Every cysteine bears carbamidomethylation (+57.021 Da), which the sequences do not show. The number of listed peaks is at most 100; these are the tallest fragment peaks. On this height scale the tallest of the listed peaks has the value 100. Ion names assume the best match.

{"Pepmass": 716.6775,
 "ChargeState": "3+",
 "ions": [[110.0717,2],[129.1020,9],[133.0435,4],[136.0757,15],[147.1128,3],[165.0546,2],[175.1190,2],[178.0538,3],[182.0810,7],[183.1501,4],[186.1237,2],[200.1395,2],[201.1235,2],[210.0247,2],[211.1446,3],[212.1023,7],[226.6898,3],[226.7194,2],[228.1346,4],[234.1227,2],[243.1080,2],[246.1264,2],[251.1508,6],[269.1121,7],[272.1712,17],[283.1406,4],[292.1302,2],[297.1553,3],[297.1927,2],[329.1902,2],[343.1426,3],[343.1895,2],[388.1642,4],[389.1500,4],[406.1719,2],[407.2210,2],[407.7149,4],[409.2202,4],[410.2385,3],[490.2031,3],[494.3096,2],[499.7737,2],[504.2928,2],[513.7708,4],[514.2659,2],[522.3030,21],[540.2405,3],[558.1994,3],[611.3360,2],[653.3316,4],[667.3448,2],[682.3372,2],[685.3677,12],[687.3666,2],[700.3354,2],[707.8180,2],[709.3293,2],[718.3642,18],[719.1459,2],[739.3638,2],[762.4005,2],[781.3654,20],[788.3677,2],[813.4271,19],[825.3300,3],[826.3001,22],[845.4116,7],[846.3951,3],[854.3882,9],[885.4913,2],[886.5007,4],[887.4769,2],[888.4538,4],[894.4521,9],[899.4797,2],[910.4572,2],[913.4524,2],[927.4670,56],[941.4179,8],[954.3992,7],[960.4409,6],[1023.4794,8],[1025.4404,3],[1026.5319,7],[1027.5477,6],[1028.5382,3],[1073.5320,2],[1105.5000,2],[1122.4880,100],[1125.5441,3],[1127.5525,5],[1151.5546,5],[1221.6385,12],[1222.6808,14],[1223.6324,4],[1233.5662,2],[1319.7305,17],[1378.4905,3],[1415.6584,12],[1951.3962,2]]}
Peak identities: 1122.4880 -> y11 | 927.4670 -> b8 | 826.3001 -> y8 | 522.3030 -> b5 | 813.4271 -> b7 | 136.0757 -> Imm-Y | 685.3677 -> b6 | 1026.5319 -> b9 | 954.3992 -> y9 | 182.0810 -> y1 | 269.1121 -> y2 | 251.1508 -> b2 | 409.2202 -> b4 | 513.7708 -> b9 2+ | 133.0435 -> Imm-C(cam) | 1025.4404 -> y10 | 558.1994 -> internal PGACGD | 407.2210 -> b7 2+ | 292.1302 -> internal YQ | 110.0717 -> Imm-H | 200.1395 -> internal AK | 297.1927 -> internal PAK | 504.2928 -> b5-H2O | 494.3096 -> a5 | 343.1895 -> b6 2+ | 243.1080 -> internal QN | 406.1719 -> internal YQN | 899.4797 -> a8
Match: LHSAIYQNVPAKPGACGDSY [very high]
Molecular formula: C94H142N26O30S | Error: +0.0 ppm | Matched intensity: 50% | Observed mass: 2147.011 Da

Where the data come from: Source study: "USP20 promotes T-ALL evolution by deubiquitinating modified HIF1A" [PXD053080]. Biological source: Homo sapiens. Experimental condition: material: cell lysate immunoprecipitate; genotype: USP20-Flag overexpression; treatment: anti-Flag (USP20-Flag) pull-down. The proteins underwent trypsin digestion. Instrument = Orbitrap Exploris 480. Note that fragments of known charge are reported as if singly charged.